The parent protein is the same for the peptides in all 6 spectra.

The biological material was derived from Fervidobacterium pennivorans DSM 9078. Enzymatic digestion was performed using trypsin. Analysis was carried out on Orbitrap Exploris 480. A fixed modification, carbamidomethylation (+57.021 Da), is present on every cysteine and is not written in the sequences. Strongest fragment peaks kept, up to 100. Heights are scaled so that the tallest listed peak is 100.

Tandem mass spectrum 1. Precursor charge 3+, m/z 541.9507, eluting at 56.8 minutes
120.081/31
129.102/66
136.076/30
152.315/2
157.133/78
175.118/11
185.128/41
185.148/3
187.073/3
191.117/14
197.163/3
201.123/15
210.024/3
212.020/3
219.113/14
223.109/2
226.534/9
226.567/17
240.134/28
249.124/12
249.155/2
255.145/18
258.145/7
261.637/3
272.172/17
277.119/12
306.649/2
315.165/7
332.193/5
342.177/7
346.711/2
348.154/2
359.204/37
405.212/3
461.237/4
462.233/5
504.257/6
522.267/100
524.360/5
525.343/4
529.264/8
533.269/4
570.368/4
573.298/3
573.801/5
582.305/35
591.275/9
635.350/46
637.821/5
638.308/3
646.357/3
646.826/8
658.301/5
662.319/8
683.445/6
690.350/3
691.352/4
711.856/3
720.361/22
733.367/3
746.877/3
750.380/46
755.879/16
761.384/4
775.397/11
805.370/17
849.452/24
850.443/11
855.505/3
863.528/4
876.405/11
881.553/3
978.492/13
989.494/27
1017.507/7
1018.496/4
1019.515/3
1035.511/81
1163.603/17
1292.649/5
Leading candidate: LAFEKGEVDIYSPR, probability 99%
Peak labels: 120.081 is immonium F; 136.076 is immonium Y; 157.133 is a2; 175.118 is y1; 185.128 is b2; 187.073 is int GE; 191.117 is int AF-CO; 219.113 is int AF; 240.134 is int EK-H2O; 249.124 is int FE-CO; 255.145 is y2-NH3; 258.145 is int EK; 261.637 is y4++; 272.172 is y2; 277.119 is int FE; 315.165 is b6-NH3++; 332.193 is b3; 342.177 is y3-NH3; 348.154 is int AFE; 359.204 is y3; 405.212 is int FEK; 461.237 is b4; 462.233 is int FEKG; 504.257 is y4-H2O; 522.267 is y4; 573.298 is y10-H2O++; 582.305 is y10++; 635.350 is y5; 637.821 is y11-H2O++; 638.308 is y11-NH3++; 646.357 is b6; 646.826 is y11++; 720.361 is y12++; 746.877 is y13-H2O++; 750.380 is y6; 755.879 is y13++; 775.397 is b7; 849.452 is y7; 978.492 is y8; 989.494 is b9; 1017.507 is y9-H2O; 1035.511 is y9; 1163.603 is y10; 1292.649 is y11

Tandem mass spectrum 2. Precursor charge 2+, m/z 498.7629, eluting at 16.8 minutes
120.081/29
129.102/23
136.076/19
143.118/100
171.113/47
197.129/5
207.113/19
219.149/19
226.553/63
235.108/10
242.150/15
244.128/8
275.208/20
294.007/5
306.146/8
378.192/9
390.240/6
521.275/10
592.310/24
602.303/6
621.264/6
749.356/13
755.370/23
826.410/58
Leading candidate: AVAYAMDKK, probability 99%
Peak labels: 129.102 is y1-H2O; 136.076 is immonium Y; 143.118 is a2; 171.113 is b2; 207.113 is int AY-CO; 235.108 is int AY; 242.150 is b3; 244.128 is int DK; 275.208 is y2; 306.146 is int AYA; 378.192 is y6++; 521.275 is y4; 592.310 is y5; 755.370 is y6; 826.410 is y7

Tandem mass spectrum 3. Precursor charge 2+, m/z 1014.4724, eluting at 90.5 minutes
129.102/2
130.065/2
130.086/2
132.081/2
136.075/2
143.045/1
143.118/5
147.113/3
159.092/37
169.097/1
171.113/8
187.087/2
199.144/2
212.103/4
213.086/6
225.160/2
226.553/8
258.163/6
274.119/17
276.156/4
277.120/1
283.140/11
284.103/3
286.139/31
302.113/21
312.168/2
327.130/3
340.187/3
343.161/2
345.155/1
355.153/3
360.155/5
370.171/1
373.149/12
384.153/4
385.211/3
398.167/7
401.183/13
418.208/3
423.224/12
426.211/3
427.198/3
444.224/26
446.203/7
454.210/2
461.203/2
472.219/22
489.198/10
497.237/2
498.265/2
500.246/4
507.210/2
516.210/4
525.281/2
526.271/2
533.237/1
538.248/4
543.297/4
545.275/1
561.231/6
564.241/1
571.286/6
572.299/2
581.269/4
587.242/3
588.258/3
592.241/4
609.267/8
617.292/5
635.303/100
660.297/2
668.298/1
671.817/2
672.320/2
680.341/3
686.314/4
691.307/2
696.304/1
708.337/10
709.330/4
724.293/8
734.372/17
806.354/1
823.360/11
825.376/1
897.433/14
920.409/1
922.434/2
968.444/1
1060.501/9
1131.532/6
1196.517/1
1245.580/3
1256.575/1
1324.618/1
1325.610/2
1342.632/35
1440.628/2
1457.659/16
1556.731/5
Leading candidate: VADWVDPNAYYVPDFEK, probability 99%
Peak labels: 129.102 is y1-H2O; 130.086 is y1-NH3; 136.075 is immonium Y; 143.118 is a2; 147.113 is y1; 159.092 is immonium W; 171.113 is b2; 212.103 is int PN; 213.086 is int DP; 274.119 is int DW-CO; 276.156 is y2; 277.120 is int FE; 283.140 is int PNA; 286.139 is b3; 302.113 is int DW; 327.130 is int DPN; 360.155 is int PDF; 373.149 is int ADW; 398.167 is int DPNA; 401.183 is int DWV; 423.224 is y3; 444.224 is a4; 446.203 is int PNAY; 454.210 is b4-H2O; 472.219 is b4; 489.198 is int PDFE; 497.237 is int AYYV; 516.210 is int DWVD; 538.248 is y4; 571.286 is b5; 609.267 is int PNAYY; 617.292 is y5-H2O; 635.303 is y5; 668.298 is b6-H2O; 671.817 is y11++; 672.320 is y11++ isotope; 686.314 is b6; 708.337 is int PNAYYV; 734.372 is y6; 897.433 is y7; 920.409 is y15-H2O++; 968.444 is b9; 1060.501 is y8; 1245.580 is y10; 1324.618 is y11-H2O; 1325.610 is y11-NH3; 1342.632 is y11; 1440.628 is y12-NH3; 1457.659 is y12; 1556.731 is y13

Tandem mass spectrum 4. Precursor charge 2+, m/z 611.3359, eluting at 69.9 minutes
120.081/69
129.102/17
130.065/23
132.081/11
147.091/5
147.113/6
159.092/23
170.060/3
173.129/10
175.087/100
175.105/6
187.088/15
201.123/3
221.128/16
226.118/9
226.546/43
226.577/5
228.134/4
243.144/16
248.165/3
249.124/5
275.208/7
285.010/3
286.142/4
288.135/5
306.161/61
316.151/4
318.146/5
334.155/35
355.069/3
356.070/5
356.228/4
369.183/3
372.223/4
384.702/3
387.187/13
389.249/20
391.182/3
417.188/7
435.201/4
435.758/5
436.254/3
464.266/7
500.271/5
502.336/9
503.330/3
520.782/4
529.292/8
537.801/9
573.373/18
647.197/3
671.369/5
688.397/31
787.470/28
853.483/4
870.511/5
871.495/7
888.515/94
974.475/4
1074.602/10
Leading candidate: FWTVDAINKK, probability 99%
Peak labels: 120.081 is immonium F; 129.102 is y1-H2O; 147.113 is y1; 159.092 is immonium W; 173.129 is int TV-CO; 201.123 is int TV; 228.134 is int IN; 243.144 is int NK; 275.208 is y2; 286.142 is int VDA; 288.135 is int WT; 306.161 is a2; 316.151 is int TVD; 334.155 is b2; 356.228 is int INK; 372.223 is y3-NH3; 387.187 is int TVDA; 389.249 is y3; 417.188 is b3-H2O; 435.201 is b3; 435.758 is y8-H2O++; 436.254 is y8-NH3++; 502.336 is y4; 529.292 is y9-NH3++; 537.801 is y9++; 573.373 is y5; 671.369 is y6-NH3; 688.397 is y6; 787.470 is y7; 870.511 is y8-H2O; 871.495 is y8-NH3; 888.515 is y8; 1074.602 is y9

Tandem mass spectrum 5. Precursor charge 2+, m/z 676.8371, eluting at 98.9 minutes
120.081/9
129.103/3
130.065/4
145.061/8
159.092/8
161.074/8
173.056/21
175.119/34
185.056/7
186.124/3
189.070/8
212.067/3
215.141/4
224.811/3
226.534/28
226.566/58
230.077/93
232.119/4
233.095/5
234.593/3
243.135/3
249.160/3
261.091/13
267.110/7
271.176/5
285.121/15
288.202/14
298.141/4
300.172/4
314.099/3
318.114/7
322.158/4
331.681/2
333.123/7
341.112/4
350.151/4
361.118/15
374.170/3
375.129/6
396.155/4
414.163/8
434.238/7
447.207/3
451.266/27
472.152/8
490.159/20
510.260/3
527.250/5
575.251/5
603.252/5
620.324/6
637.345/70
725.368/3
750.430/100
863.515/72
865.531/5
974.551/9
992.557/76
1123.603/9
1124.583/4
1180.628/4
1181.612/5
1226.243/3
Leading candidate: DGGMEIIWYLR, probability 99%
Peak labels: 145.061 is a2; 159.092 is immonium W; 161.074 is int GM-CO; 173.056 is b2; 175.119 is y1; 189.070 is int GM; 212.067 is b3-H2O; 215.141 is int EI-CO; 230.077 is b3; 233.095 is int ME-CO; 243.135 is int EI; 261.091 is int ME; 271.176 is y2-NH3; 288.202 is y2; 300.172 is int IW; 318.114 is int GME; 322.158 is int WY-CO; 333.123 is a4; 350.151 is int WY; 361.118 is b4; 434.238 is y3-NH3; 451.266 is y3; 472.152 is b5-H2O; 490.159 is b5; 575.251 is a6; 603.252 is b6; 620.324 is y4-NH3; 637.345 is y4; 750.430 is y5; 863.515 is y6; 974.551 is y7-H2O; 992.557 is y7; 1123.603 is y8; 1180.628 is y9

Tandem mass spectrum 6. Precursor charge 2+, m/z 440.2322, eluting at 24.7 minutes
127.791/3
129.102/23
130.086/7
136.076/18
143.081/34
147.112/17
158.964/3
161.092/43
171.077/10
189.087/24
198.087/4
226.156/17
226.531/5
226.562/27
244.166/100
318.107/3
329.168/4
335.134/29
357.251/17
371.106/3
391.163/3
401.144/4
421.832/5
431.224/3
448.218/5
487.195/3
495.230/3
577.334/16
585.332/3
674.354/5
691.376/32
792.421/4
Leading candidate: STNGYLPK, probability 99%
Peak labels: 129.102 is y1-H2O; 130.086 is y1-NH3; 136.076 is immonium Y; 147.112 is y1; 161.092 is a2; 171.077 is b2-H2O; 189.087 is b2; 226.156 is y2-H2O; 244.166 is y2; 335.134 is int NGY; 357.251 is y3; 431.224 is prec-H2O++; 448.218 is int NGYL; 577.334 is y5; 674.354 is y6-NH3; 691.376 is y6; 792.421 is y7

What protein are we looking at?
ABC-type dipeptide transport system, periplasmic component (Ferpe_1837, H9UEE5).

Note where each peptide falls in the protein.
DGGMEIIWYLR (95-105), STNGYLPK (144-151), FWTVDAINKK (198-207), LAFEKGEVDIYSPR (263-276), AVAYAMDKK (329-337), VADWVDPNAYYVPDFEK (488-504).

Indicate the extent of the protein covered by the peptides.
69/577 residues (12%).